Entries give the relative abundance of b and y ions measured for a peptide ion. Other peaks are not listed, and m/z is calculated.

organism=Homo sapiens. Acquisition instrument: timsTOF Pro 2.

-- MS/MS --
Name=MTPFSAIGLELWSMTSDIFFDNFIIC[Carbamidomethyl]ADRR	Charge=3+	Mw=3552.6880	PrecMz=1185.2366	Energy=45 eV
233.095 [2907] <b2>;
331.220 [1279] <y2>;
395.703 [4536] <y6²⁺>;
446.247 [6393] <y3>;
477.217 [4418] <b4>;
517.284 [2441] <y4>;
564.249 [2791] <b5>;
582.801 [2557] <y9²⁺>;
635.286 [7907] <b6>;
713.848 [10000] <y11²⁺>;
748.370 [4768] <b7>;
787.383 [7907] <y12²⁺>;
805.391 [2441] <b8>;
843.925 [1279] <y13²⁺>;
918.475 [1279] <b9>;
944.954 [1628] <y15²⁺>;
995.478 [2907] <y16²⁺>;
1047.518 [1163] <b10>;
1060.998 [1279] <y17²⁺>;
1104.514 [4768] <y18²⁺>;
1160.602 [4068] <b11>;
1197.554 [1279] <y19²⁺>;
1254.096 [6164] <y20²⁺>;
1279.621 [1511] <y10>;
1318.617 [4186] <y21²⁺>;
1346.681 [6858] <b12>;
1375.159 [4882] <y22²⁺>;
1403.670 [6628] <y23²⁺>;
1460.212 [1511] <y24²⁺>;
1495.731 [3372] <y25²⁺>;
1539.247 [5929] <y26²⁺>;
1612.781 [3022] <y27²⁺>;
1661.307 [2907] <y28²⁺>;
1690.295 [6044] <b29²⁺>

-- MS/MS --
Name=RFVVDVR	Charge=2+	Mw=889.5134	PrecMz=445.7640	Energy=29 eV
175.119 [1326] <y1>;
274.187 [7349] <y2>;
304.177 [2771] <b2>;
403.245 [10000] <b3>;
488.283 [9155] <y4>;
502.314 [5903] <b4>;
587.351 [1566] <y5>;
617.341 [8677] <b5>;
716.409 [1445] <b6>;
734.420 [1326] <y6>

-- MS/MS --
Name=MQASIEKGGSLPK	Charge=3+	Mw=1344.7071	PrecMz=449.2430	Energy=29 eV
244.166 [4126] <y2>;
343.713 [5396] <y7²⁺>;
357.250 [3333] <y3>;
501.303 [1587] <y5>;
508.293 [3809] <y10²⁺>;
543.811 [10000] <y11²⁺>;
558.325 [10000] <y6>;
686.420 [7617] <y7>;
815.462 [5396] <y8>

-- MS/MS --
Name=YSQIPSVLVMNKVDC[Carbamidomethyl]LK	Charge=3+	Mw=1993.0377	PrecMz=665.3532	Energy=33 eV
268.131 [6499] <y4²⁺>;
379.161 [3833] <b3>;
492.245 [10000] <b4>;
535.254 [4333] <y4>;
634.323 [1833] <y5>;
659.865 [3833] <y11²⁺>;
751.907 [7500] <y13²⁺>;
762.418 [5835] <y6>;
1007.501 [3999] <y8>;
1405.754 [9834] <y12>

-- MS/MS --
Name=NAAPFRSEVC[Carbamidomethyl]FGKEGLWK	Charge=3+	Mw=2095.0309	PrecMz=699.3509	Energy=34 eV
257.124 [4431] <b3>;
333.192 [3408] <y2>;
446.276 [2842] <y3>;
503.298 [1250] <y4>;
566.764 [568] <b10²⁺>;
612.316 [1421] <y10²⁺>;
632.340 [2102] <y5>;
640.298 [2727] <b11²⁺>;
657.347 [1534] <b6>;
760.435 [3010] <y6>;
797.378 [2273] <b14²⁺>;
817.457 [1534] <y7>;
873.421 [3352] <b8>;
882.430 [2443] <b16²⁺>;
920.464 [10000] <y15²⁺>;
955.983 [3750] <y16²⁺>;
964.525 [3467] <y8>;
991.501 [4717] <y17²⁺>;
1124.556 [2216] <y9>;
1279.589 [625] <b11>